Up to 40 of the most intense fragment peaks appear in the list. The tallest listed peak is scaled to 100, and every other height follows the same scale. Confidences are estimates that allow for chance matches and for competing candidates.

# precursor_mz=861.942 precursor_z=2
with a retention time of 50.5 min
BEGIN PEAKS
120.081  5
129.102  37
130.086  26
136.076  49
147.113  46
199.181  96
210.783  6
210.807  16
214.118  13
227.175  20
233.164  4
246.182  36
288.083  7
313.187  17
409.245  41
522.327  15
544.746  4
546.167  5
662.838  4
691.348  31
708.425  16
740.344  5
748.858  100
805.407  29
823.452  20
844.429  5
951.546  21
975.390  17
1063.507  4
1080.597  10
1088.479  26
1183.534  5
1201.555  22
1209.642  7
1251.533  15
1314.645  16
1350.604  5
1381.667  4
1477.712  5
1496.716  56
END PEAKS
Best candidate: LIDGDEEKDSVIYVK (99%)
Mods: none | Theoretical neutral mass: 1721.8723 Da | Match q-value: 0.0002 | Measured neutral mass: 1721.869 Da | Order not shown by the fragments: S10-V11
Labelled peaks: y13++ = 748.858, a2+ = 199.181, y13+ = 1496.716, immonium Y = 136.076, y1+ = 147.113, y3+ = 409.245, y1-H2O+ = 129.102, y2+ = 246.182, y12++ = 691.348, y14++ = 805.407, y1-NH3+ = 130.086, b11+ = 1201.555, y8+ = 951.546, b2+ = 227.175, y7+ = 823.452, y6+ = 708.425, b12+ = 1314.645, y4+ = 522.327, y9+ = 1080.597, internal DGD = 288.083, y10+ = 1209.642, b11-H2O+ = 1183.534, b13+ = 1477.712, y13-NH3++ = 740.344, y12+ = 1381.667, y11++ = 662.838

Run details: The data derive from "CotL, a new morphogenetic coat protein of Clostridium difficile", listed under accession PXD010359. The sample was taken from Clostridioides difficile 630. Recorded for this sample: strain: 630; material: spores; extract: total spore proteins, urea 8 M. Protease used: trypsin. Setup: Q Exactive HF, HCD.